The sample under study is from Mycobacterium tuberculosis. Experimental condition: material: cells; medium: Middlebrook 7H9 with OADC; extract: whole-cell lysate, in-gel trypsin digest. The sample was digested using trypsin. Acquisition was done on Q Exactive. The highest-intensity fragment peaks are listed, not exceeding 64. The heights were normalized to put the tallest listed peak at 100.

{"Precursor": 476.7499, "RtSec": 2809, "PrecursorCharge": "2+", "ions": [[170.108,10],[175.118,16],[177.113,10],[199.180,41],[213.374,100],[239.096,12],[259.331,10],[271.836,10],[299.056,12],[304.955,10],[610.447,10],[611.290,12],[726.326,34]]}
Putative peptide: LIDSMFAR
Certainty: 0.90
Elemental formula: C42H69N11O12S; Backbone bonds with an ion: 3 of 7; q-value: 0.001; Protein's organism: Mycobacterium tuberculosis; Neutral mass: 951.485 Da; Order not shown by the fragments: S4-A7
Labelled peaks: y1 175.118, a2 199.180, y5 611.290, y6 726.326